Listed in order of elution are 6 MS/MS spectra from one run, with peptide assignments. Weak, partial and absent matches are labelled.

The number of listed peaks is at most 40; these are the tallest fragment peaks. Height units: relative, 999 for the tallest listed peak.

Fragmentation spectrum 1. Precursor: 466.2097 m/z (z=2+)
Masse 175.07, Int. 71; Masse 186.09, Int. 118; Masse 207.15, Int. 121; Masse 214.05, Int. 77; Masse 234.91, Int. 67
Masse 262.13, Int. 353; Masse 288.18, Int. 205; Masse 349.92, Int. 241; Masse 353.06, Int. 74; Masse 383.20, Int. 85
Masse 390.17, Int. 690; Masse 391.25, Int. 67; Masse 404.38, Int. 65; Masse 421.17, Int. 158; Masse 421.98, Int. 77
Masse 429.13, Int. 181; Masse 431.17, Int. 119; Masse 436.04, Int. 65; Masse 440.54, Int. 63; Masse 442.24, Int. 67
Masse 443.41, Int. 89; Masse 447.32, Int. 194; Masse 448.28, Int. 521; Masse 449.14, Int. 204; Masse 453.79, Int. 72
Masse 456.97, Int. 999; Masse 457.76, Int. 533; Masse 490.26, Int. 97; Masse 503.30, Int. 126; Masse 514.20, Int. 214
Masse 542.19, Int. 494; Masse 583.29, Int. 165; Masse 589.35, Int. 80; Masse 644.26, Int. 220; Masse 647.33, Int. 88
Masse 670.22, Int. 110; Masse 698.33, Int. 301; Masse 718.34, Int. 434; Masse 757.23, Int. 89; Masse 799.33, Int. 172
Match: [-17.0265]-QDSDIQSR (70%); or something unlisted (30%)
Assigned peaks: 175.07 is y1; 262.13 is y2; 390.17 is y3; 503.30 is y4; 353.06 is y6 2+; 429.13 is b4; 542.19 is b5; 670.22 is b6; 757.23 is b7; 514.20 is a5; 456.97 is p-H2O 2+; 391.25 is y3 M+1

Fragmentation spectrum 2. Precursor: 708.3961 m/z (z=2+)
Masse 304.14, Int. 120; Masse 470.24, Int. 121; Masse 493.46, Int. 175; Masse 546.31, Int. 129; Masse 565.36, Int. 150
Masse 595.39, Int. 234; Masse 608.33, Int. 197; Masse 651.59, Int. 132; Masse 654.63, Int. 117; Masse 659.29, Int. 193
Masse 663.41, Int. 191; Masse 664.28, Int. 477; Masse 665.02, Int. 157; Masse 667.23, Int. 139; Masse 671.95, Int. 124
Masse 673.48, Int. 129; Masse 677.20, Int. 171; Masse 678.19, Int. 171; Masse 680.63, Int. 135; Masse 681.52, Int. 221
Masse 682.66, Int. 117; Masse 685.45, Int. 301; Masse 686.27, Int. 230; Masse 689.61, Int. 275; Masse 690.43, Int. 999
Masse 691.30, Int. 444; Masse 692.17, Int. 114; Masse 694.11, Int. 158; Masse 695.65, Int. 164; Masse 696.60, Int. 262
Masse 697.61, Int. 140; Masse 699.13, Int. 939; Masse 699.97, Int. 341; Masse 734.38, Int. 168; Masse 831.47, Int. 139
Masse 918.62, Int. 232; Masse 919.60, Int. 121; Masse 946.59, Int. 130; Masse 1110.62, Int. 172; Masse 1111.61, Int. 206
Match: ILTGLSQPTSGSVR (65%); or something unlisted (35%)
Assigned peaks: 831.47 is y8; 918.62 is y9; 595.39 is y12 2+; 470.24 is a5; 699.13 is p-H2O 2+; 919.60 is y9 M+1

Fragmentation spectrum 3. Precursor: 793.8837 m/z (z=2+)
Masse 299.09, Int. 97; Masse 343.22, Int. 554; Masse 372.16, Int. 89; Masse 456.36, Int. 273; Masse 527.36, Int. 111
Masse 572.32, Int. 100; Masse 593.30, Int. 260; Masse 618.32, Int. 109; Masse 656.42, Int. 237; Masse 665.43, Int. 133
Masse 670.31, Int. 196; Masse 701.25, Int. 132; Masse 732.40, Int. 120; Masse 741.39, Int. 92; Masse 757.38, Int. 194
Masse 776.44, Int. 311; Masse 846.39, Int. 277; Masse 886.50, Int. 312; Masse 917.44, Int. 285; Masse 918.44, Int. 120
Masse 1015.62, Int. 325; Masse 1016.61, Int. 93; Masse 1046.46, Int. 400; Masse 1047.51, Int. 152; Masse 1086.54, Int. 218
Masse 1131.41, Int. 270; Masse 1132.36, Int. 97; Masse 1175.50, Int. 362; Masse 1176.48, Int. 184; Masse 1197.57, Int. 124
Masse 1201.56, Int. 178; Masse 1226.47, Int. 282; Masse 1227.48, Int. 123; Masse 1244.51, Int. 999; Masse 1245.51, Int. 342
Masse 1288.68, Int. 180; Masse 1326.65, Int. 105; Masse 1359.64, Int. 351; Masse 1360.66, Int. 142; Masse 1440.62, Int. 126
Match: GAEQDAEETEALPVK (99%)
Precursor error: +3.6 ppm
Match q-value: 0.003
Order taken from the database: G1-E3, P13-V14
Assigned peaks: 343.22 is y3; 456.36 is y4; 527.36 is y5; 656.42 is y6; 757.38 is y7; 886.50 is y8; 1015.62 is y9; 1086.54 is y10; 1201.56 is y11; 665.43 is y12 2+; 572.32 is b6; 701.25 is b7; 1131.41 is b11; 1244.51 is b12; 1440.62 is b14; 1226.47 is b12-H2O; 1016.61 is y9 M+1; 1132.36 is b11 M+1; 1245.51 is b12 M+1

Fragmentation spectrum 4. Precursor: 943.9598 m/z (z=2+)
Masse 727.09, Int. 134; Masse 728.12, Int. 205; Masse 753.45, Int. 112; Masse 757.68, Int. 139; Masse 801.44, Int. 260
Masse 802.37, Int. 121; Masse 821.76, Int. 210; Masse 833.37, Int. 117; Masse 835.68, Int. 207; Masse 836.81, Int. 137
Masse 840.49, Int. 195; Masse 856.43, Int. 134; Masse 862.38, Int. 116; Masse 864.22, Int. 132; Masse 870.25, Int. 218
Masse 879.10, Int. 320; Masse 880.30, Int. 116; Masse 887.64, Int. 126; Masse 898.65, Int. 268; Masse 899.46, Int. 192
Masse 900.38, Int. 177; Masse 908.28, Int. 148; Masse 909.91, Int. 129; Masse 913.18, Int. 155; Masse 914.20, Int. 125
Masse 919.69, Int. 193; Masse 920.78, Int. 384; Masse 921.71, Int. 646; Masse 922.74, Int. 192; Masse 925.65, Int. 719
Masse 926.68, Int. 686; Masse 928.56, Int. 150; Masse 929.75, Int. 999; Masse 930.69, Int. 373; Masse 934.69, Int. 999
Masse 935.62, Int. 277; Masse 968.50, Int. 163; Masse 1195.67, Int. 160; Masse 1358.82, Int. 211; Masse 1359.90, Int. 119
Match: LDSAAAYQVQSTNTYVR (50%); or something unlisted (50%)
Assigned peaks: 753.45 is y6; 840.49 is y7; 968.50 is y8; 1195.67 is y10; 1358.82 is y11; 887.64 is y16 2+; 934.69 is p-H2O 2+; 1359.90 is y11 M+1

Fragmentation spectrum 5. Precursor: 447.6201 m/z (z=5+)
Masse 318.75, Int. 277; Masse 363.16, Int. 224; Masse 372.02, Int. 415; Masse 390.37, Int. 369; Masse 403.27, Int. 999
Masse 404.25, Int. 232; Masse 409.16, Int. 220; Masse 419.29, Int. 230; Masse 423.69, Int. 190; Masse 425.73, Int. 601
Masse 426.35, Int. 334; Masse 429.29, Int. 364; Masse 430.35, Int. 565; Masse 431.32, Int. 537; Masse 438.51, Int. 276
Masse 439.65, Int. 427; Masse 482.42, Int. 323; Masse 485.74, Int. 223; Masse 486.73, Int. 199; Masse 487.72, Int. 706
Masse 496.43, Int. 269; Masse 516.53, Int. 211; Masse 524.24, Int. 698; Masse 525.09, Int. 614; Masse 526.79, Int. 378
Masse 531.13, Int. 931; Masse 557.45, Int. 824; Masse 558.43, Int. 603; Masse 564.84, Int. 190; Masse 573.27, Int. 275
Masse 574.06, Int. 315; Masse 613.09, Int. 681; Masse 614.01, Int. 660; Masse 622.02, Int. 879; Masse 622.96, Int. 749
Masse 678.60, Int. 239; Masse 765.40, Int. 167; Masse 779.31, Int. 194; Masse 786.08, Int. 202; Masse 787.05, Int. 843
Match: unknown

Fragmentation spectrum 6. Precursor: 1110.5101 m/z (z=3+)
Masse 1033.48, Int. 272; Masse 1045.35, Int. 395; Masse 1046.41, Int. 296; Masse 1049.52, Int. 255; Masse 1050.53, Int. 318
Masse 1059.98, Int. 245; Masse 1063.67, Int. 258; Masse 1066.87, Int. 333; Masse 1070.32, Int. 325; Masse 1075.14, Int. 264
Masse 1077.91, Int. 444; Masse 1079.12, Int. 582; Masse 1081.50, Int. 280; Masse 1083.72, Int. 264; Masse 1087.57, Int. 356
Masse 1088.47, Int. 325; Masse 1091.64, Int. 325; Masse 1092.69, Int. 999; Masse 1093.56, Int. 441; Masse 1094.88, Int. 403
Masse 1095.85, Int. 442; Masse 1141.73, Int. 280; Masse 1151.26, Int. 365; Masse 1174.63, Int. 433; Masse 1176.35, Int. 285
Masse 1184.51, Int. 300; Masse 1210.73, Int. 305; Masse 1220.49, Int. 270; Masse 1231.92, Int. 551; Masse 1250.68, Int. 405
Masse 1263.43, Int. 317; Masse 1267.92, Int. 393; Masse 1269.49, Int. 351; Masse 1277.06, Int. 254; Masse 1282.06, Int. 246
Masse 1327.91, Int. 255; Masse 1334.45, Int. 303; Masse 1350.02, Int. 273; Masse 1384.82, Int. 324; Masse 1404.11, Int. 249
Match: not identified

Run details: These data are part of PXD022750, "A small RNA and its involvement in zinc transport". The biological material was derived from Haloferax volcanii. Cells lysed by sonication; cytosolic and membrane fractions separated by ultracentrifugation; 20 µg protein by 1D SDS-PAGE, 10 gel slices, in-gel trypsin digestion; C18 nano-LC (EASY-nLC II), 86 min gradient, LTQ Orbitrap Velos Pro, label-free. Peptides were produced with trypsin as the protease. The measurements used LTQ Orbitrap Velos as the mass spectrometer and CID for fragmentation. Low-resolution MS/MS; allow 0.5 m/z on fragment masses.